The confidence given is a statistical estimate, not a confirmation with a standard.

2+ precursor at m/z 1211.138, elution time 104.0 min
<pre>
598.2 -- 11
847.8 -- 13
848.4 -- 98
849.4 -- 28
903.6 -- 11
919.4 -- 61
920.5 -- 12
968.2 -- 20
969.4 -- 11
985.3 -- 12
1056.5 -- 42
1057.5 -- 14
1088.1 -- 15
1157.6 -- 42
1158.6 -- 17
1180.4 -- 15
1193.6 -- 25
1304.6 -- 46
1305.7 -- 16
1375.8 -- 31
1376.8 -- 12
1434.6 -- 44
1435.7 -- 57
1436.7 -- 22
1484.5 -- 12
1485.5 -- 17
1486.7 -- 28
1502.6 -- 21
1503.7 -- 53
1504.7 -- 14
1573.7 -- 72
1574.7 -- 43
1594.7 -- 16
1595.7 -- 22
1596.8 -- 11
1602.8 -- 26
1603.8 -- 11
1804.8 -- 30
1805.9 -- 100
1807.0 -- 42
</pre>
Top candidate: VFTTQELVQAFTHAPAALEADR[Label:13C(6)] - 90%
Elemental formula: C102[13C]6H167N29O34
Calculated mass: 2420.2432 Da
Explained intensity: 57%
Cleavages seen: 9 of 21
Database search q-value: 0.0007
Protein: Activator of 90 kDa heat shock protein ATPase homolog 1 (Ahsa1, Q8BK64)
Neutral mass: 2420.261 Da
Marked peaks:
848.4,y8
1573.7,b14
919.4,y9
1503.7,y14
1304.6,y12
1574.7,b14 iso1
1056.5,y10
1157.6,y11
1375.8,y13
849.4,y8 iso1
1486.7,y14-NH3
1602.8,y15
1158.6,y11 iso1
1305.7,y12 iso1
1088.1,y20(2+)
1057.5,y10 iso1
1504.7,y14 iso1
1376.8,y13 iso1
920.5,y9 iso1
1603.8,y15 iso1

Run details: Organism of origin: Mus musculus. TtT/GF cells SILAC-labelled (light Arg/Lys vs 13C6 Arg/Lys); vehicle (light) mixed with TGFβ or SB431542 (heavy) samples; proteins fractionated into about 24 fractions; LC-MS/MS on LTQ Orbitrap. Recorded for this sample: strain: TtT/GF; material: cultured cells; silac mix: vehicle (light) and SB431542 TGFβ receptor I inhibitor (heavy); fraction: fraction 5. The proteins had been digested by trypsin. The mass spectrometer was LTQ Orbitrap. Fragments were measured at unit resolution, so match them within 0.5 m/z.